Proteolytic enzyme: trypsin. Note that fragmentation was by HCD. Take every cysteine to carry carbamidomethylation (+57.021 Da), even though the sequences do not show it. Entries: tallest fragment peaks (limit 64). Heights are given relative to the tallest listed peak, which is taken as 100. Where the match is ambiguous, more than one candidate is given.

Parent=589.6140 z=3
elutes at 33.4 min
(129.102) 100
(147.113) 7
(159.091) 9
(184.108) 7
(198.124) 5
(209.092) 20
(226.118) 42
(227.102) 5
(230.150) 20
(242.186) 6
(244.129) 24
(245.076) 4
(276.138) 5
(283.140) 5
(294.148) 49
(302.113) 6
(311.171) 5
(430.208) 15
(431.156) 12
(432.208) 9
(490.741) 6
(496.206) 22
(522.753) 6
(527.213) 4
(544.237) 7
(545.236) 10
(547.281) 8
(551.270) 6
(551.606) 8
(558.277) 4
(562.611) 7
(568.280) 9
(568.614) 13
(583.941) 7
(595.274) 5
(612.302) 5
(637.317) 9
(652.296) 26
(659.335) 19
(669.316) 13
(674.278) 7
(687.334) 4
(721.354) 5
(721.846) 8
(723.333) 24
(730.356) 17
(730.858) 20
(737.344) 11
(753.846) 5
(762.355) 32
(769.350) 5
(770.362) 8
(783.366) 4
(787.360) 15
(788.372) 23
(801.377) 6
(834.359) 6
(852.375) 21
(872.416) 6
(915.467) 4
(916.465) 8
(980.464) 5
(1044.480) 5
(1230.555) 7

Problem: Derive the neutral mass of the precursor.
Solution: 1765.820 Da, where the mass equals 3 times (m/z − 1.00728).

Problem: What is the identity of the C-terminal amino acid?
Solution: Residue: lysine (K).

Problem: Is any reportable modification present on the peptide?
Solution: Yes. Modification(s): oxidation on M14.

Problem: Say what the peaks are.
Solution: 147.113 y1; 294.148 y2; 496.206 y4; 595.274 y5; 652.296 y6; 723.333 y7; 852.375 y8; 980.464 y9; 490.741 y9(2+); 547.281 y10(2+); 669.316 y12(2+); 762.355 y13(2+); 551.270 y14(3+); 244.129 b2; 430.208 b3; 545.236 b4; 674.278 b5; 787.360 b6; 522.753 b8(2+); 737.344 b13(2+); 129.102 y1-H2O; 230.150 y2-CH4SO; 276.138 y2-H2O; 432.208 y4-CH4SO; 659.335 y7-CH4SO; 788.372 y8-CH4SO; 834.359 y8-H2O; 637.317 y12-CH4SO(2+); 730.356 y13-CH4SO(2+); 753.846 y13-NH3(2+); 226.118 b2-H2O; 227.102 b2-NH3; 769.350 b6-H2O; 568.280 prec-CH4SO(3+); 583.941 prec-NH3(3+); 242.186 LK internal; 245.076 DE internal; 302.113 WD internal; 431.156 WDE internal; 544.237 WDEL internal; 159.091 imm. W; 551.606 y14(3+) M+1; 568.614 prec-CH4SO(3+) M+1; 730.858 y13-CH4SO(2+) M+1

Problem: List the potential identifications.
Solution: DKWDELKEAGVSDM[+15.9949]K, high